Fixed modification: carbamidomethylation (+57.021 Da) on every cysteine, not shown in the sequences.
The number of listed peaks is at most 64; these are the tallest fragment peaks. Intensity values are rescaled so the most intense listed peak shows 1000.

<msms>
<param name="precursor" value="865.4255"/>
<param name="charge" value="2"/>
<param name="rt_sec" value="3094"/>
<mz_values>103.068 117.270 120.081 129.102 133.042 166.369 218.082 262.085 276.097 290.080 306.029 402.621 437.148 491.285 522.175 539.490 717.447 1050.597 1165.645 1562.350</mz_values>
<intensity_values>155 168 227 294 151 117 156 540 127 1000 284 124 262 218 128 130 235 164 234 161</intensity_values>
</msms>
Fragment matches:
imm F: 120.081
y1-H2O: 129.102
a1: 133.042
a2: 262.085
b2: 290.080
b3: 437.148
y4: 491.285
y6: 717.447
y10: 1165.645
Hits:
- CEFQDAYVLLSEKK	0.90
Mods: only the fixed ones
Cleavages seen: 5 of 13
Protein match: 60 kDa heat shock protein, mitochondrial (HSPD1, P10809)
Residues: 237-250
Stretches of unproven order: C1-E2, D5-V8, S11-K14

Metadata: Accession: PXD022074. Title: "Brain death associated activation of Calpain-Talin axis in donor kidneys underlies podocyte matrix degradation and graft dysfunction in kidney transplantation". Organism of origin: Homo sapiens. The proteins underwent trypsin digestion. Tandem mass spectra were obtained on Q Exactive HF.